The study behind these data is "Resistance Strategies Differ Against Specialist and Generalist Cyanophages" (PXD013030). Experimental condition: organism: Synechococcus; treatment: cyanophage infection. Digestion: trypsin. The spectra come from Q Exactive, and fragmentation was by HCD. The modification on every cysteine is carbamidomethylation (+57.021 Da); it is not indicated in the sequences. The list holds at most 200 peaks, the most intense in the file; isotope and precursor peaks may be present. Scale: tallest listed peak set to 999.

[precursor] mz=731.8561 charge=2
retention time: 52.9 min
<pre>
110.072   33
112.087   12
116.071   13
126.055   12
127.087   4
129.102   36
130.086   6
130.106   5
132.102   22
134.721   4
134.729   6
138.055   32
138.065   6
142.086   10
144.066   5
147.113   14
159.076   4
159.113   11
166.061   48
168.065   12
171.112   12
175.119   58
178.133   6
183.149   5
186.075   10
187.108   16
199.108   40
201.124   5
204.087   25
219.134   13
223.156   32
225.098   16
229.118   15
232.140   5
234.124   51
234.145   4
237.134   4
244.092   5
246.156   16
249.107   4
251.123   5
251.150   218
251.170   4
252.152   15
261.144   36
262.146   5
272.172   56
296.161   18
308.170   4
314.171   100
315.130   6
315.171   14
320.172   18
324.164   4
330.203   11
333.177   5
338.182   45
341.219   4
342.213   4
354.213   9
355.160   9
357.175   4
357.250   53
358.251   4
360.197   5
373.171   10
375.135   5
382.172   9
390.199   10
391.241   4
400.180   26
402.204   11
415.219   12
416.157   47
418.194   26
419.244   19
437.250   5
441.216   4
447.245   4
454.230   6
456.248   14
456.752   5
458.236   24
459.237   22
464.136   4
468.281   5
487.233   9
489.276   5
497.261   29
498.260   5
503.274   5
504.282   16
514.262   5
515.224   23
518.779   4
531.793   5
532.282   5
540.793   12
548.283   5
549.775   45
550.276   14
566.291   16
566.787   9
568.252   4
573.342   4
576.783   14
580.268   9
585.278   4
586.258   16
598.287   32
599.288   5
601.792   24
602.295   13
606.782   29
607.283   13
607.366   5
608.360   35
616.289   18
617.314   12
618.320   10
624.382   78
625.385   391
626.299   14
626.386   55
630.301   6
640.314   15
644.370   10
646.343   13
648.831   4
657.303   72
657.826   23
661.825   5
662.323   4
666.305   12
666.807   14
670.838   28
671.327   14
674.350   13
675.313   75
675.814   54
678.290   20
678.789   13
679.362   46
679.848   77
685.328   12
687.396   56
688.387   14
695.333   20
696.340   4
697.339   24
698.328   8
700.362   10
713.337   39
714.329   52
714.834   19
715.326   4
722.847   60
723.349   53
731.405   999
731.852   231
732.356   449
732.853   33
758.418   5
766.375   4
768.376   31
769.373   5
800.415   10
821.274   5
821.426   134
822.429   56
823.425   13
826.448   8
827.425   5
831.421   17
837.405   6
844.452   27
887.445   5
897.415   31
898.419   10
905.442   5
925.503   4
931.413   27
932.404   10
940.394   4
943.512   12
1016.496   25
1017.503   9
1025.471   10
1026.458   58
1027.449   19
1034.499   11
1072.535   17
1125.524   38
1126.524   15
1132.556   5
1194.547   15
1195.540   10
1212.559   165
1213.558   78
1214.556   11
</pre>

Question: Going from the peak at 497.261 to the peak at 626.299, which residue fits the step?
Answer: The spacing comes out at 129.038. That corresponds to glutamate (E), residue mass 129.043.

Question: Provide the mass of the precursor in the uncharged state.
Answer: The neutral mass is 1461.698 Da, from (m/z − 1.00728) × 2.

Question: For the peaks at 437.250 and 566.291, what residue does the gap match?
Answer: Peak-to-peak difference 129.041; matches glutamate (E), residue mass 129.043.

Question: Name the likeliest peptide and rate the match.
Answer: LHSVEEAAEHNAR, confident

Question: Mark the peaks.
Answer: 110.072 -> H immonium | 112.087 -> R-NH3 immonium | 175.119 -> y(1) | 223.156 -> a(2) | 246.156 -> y(2) | 251.150 -> b(2) | 252.152 -> b(2) M+1 | 320.172 -> b(3)-H2O | 324.164 -> int(HSV) | 338.182 -> b(3) | 360.197 -> y(3) | 419.244 -> b(4)-H2O | 437.250 -> b(4) | 497.261 -> y(4) | 498.260 -> y(4) M+1 | 548.283 -> b(5)-H2O | 566.291 -> b(5) | 606.782 -> y(11) 2+ | 607.283 -> y(11) 2+ M+1 | 626.299 -> y(5) | 666.305 -> y(12)-H2O 2+ | 666.807 -> y(12)-H2O 2+ M+1 | 675.313 -> y(12) 2+ | 675.814 -> y(12) 2+ M+1 | 695.333 -> b(6) | 696.340 -> b(6) M+1 | 697.339 -> y(6) | 722.847 -> p-H2O 2+ | 723.349 -> p-H2O 2+ M+1 | 731.852 -> p 2+ | 766.375 -> b(7) | 768.376 -> y(7) | 769.373 -> y(7) M+1 | 837.405 -> b(8) | 897.415 -> y(8) | 898.419 -> y(8) M+1 | 1026.458 -> y(9) | 1125.524 -> y(10) | 1126.524 -> y(10) M+1 | 1194.547 -> y(11)-H2O | 1195.540 -> y(11)-H2O M+1 | 1212.559 -> y(11) | 1213.558 -> y(11) M+1 | 1214.556 -> y(11) M+2

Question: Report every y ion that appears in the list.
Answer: y1, y2, y3, y4, y5, y6, y7, y8, y9, y10, y11 and y12.